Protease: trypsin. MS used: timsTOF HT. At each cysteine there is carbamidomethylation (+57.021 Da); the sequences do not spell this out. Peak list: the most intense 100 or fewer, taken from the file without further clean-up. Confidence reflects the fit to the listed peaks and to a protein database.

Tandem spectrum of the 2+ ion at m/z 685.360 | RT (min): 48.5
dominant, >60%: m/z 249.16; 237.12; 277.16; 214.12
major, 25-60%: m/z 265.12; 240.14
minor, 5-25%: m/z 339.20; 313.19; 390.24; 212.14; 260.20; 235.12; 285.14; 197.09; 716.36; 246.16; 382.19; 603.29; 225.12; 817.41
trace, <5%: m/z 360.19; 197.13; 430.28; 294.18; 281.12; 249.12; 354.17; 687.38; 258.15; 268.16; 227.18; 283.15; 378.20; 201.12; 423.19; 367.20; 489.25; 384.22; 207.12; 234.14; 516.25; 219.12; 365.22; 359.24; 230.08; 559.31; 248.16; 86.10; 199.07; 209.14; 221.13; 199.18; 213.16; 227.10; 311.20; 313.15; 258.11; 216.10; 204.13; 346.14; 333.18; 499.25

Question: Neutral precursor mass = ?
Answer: M = (m/z − 1.00728) × 2 = 1368.705 Da.

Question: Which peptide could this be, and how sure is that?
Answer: IYLYTLNENAR - confident, 99%

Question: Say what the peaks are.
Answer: 249.16 = a2; 277.16 = b2; 390.24 = b3; 716.36 = y6; 246.16 = y2; 603.29 = y5; 817.41 = y7; 360.19 = y3; 378.20 = internal LYT; 489.25 = y4; 86.10 = imm. L/I

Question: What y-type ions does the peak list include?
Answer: y2, y3, y4, y5, y6 and y7.

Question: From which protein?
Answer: Fibronectin (FN1, P11722, Gallus gallus), residues 1977 to 1987 (not unique: other genes encoding it, 1).